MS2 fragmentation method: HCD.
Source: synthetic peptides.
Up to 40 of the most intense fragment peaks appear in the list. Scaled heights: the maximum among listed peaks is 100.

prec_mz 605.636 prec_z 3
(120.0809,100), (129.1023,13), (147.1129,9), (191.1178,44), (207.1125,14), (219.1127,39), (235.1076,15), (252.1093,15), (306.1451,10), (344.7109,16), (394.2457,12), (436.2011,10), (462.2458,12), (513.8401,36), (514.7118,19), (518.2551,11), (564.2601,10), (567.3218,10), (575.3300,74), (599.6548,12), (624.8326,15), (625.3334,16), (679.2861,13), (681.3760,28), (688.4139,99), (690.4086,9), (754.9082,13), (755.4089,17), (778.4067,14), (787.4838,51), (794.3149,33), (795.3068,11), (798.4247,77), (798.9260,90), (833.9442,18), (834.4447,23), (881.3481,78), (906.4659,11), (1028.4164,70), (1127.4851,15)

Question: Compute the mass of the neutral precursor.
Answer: 1813.886 Da, the result of (m/z minus 1.00728) times 3.

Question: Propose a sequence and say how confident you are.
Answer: HNPLLIVFSDDQSSDK
Confidence: 0.99

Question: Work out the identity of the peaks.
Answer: 147.11 [y1 +K]; 436.20 [y4 +SSD]; 564.26 [y5 +Q]; 679.29 [y6 +D]; 794.31 [y7 +D]; 881.35 [y8 +S]; 1028.42 [y9 +F]; 514.71 [y9²⁺]; 1127.49 [y10 +V]; 252.11 [b2 +HN]; 462.25 [b4 +PL]; 575.33 [b5 +L]; 688.41 [b6 +I]; 344.71 [b6²⁺]; 787.48 [b7 +V]; 394.25 [b7²⁺]; 129.10 [y1-H2O]; 207.11 [FS-CO internal]; 235.11 [FS internal]; 120.08 [imm. F]

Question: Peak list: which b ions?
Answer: b2, b4, b5, b6 and b7.

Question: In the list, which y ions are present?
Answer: y1, y4, y5, y6, y7, y8, y9 and y10.

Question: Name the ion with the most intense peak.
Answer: m/z 120.0809 is identified as imm. F, representing the immonium ion of phenylalanine.